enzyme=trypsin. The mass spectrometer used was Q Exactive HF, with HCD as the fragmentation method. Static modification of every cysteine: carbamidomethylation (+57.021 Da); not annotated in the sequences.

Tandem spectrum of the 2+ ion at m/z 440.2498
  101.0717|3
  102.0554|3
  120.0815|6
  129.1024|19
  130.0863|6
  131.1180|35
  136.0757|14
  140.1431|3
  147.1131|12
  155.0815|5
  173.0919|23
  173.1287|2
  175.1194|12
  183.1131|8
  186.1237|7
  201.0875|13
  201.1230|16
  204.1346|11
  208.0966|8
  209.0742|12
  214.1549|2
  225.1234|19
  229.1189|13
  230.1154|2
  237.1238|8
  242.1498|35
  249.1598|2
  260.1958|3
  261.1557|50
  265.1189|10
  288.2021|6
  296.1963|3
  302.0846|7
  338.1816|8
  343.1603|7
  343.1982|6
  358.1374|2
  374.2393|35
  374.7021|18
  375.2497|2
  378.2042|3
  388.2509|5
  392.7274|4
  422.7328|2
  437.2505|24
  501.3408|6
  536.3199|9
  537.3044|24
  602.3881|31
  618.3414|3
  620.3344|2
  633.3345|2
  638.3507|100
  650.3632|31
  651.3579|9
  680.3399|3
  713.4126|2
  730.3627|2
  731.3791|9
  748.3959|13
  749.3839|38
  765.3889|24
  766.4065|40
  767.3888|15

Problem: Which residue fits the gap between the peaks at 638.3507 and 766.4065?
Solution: Taking the difference yields 128.0558, in agreement with glutamine (Q), residue mass 128.0586.

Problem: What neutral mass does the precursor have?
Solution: M = (m/z − 1.00728) × 2 = 878.485 Da.

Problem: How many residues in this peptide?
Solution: 8 residues.

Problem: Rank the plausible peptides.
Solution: IQTYLGGK [99%]

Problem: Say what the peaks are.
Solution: 101.0717 = imm. Q, 129.1024 = y1-18, 130.0863 = y1-17, 136.0757 = imm. Y, 147.1131 = y1, 186.1237 = y2-18, 204.1346 = y2, 214.1549 = a2, 225.1234 = b2-17, 230.1154 = int. QT, 237.1238 = int. TY-28, 242.1498 = b2, 261.1557 = y3, 265.1189 = int. TY, 343.1982 = b3, 374.2393 = y4, 374.7021 = y7-18^2+, 378.2042 = int. TYL, 537.3044 = y5, 620.3344 = y6-18, 638.3507 = y6, 748.3959 = y7-18, 749.3839 = y7-17, 766.4065 = y7

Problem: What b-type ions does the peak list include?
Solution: b2 and b3.

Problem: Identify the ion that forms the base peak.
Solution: That's y6 at m/z 638.3507, in other words the last 6 residues (TYLGGK), charge 1+.